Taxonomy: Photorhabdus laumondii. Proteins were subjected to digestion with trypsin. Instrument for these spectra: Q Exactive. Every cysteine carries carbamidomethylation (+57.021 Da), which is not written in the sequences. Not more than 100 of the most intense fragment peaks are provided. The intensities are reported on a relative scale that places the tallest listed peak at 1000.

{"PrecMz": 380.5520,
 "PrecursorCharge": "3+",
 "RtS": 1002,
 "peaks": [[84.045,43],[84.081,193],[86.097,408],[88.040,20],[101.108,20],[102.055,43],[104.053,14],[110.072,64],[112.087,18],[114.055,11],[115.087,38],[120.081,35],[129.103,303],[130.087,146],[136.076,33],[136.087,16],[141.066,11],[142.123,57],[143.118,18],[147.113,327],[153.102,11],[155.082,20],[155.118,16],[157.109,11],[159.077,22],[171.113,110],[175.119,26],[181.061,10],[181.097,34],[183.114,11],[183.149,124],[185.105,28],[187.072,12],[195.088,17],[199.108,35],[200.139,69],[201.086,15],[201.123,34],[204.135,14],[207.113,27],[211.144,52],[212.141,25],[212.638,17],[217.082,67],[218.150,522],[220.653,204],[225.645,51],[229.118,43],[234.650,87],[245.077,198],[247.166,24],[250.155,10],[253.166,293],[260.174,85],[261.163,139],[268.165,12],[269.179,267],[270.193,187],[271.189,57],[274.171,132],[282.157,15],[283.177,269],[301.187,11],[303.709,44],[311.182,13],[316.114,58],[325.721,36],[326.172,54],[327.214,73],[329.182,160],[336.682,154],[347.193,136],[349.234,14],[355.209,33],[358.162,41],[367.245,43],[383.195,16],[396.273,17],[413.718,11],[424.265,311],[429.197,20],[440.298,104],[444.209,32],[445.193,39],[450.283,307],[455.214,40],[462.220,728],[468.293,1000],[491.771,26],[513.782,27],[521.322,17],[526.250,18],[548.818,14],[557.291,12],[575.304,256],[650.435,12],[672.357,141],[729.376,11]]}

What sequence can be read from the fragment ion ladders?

The precursor at m/z 380.5520 with charge 3+ has a neutral mass of 1138.634 Da.

y fragments, read from the C-terminus, starting with one water and one proton (19.018):
y1 147.113: +128.095 = K
y2 218.150: +71.037 = A
y3 347.193: +129.043 = E
y4 462.220: +115.027 = D
y5 575.304: +113.084 = L/I
y6 672.357: +97.053 = P
Last y ion to MH+: 467.28 = a gap that this step does not resolve

b ladder from the N-terminus, baseline proton = 1.007:
b2 270.193: +269.186 = a gap (could be L/I + R, in either order)
b3 367.245: +97.052 = P
b4 468.293: +101.048 = T

So far the sequence reads [gap 269.186]PTPLDEAK, with masses in place of the unread parts. Mass does not tell L from I, so L stands for either.

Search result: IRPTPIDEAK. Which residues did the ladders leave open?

The gap of 269.186 is IR, calculated 269.185.
The whole peptide comes to 1138.635 Da, against 1138.634 measured.

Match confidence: confident
Fragment annotation: 147.113 y1 | 218.150 y2 | 347.193 y3 | 462.220 y4 | 575.304 y5 | 672.357 y6 | 336.682 y6²⁺ | 513.782 y9²⁺ | 270.193 b2 | 367.245 b3 | 468.293 b4 | 234.650 b4²⁺ | 283.177 b5²⁺ | 129.103 y1-H2O | 130.087 y1-NH3 | 200.139 y2-H2O | 201.123 y2-NH3 | 329.182 y3-H2O | 444.209 y4-H2O | 445.193 y4-NH3 | 557.291 y5-H2O | 253.166 b2-NH3 | 349.234 b3-H2O | 175.119 b3-H2O²⁺ | 450.283 b4-H2O | 225.645 b4-H2O²⁺ | 274.171 b5-H2O²⁺ | 440.298 a4 | 171.113 PT-CO internal | 181.097 PT-H2O internal | 183.149 PI-CO internal | 199.108 PT internal | 201.086 EA internal | 211.144 PI internal | 217.082 DE-CO internal | 229.118 ID internal | 245.077 DE internal | 316.114 DEA internal | 326.172 PID internal | 355.209 RPT internal | 358.162 IDE internal | 429.197 IDEA internal | 455.214 PIDE internal | 526.250 PIDEA internal | 84.045 imm(E-H2O) | 84.081 imm(K-NH3) | 86.097 imm(L/I) | 88.040 imm(D) | 101.108 imm(K) | 102.055 imm(E) | 112.087 imm(R-NH3)